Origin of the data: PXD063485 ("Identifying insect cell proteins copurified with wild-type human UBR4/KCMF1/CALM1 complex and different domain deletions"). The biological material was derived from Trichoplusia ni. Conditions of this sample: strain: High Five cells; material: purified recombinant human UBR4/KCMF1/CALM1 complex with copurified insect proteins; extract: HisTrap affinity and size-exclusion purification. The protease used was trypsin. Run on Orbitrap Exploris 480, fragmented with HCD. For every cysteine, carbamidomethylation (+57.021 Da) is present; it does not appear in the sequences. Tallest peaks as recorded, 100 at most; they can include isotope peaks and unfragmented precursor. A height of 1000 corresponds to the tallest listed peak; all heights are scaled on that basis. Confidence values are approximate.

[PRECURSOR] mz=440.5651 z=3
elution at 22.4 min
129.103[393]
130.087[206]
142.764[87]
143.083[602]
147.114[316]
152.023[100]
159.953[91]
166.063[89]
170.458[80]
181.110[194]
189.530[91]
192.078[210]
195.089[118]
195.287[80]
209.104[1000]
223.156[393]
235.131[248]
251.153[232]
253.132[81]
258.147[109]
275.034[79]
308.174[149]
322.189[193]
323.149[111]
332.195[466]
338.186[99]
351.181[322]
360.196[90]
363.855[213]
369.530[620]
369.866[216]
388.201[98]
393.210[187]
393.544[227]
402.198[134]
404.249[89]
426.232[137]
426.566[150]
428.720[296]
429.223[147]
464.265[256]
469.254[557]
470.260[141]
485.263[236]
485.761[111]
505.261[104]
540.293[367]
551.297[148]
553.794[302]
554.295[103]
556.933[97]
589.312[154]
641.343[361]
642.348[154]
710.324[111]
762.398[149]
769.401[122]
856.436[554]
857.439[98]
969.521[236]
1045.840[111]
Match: (carb)-VAHISQTAHGQK
Match confidence: 85%
Lower-ranked matches: none in contention
Modified residues: carbamylation on the N-terminus | Elemental formula: C55H90N20O18 | Calculated monoisotopic mass: 1318.6742 Da | Cleavages seen: 10 of 11 | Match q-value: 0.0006 | Source protein: Eukaryotic translation initiation factor 3 subunit A (LOC113502878, A0A7E5WI27) | Residues: 644-655 | Species: Trichoplusia ni | Residues whose order the peaks leave open: G10-Q11
Ions assigned: y1-H2O at 129.103, y1-NH3 at 130.087, b1 at 143.083, y1 at 147.114, int(AH-CO) at 181.110, int(HG) at 195.089, int(AH) at 209.104, int(HI-CO) at 223.156, y4^2 at 235.131, int(HI) at 251.153, y2-NH3 at 258.147, int(AHI) at 322.189, int(HGQ) at 323.149, y3 at 332.195, int(HIS) at 338.186, b3 at 351.181, y10^3 at 369.530, y10^3+i at 369.866, y11^3 at 393.210, y11^3+i at 393.544, y8^2 at 428.720, y8^2+i at 429.223, b4 at 464.265, y4 at 469.254, y4+i at 470.260, y9^2 at 485.263, y9^2+i at 485.761, y5 at 540.293, b5 at 551.297, y10^2 at 553.794, y10^2+i at 554.295, y11^2 at 589.312, y6 at 641.343, y6+i at 642.348, b7-H2O at 762.398, y7 at 769.401, y8 at 856.436, y8+i at 857.439, y9 at 969.521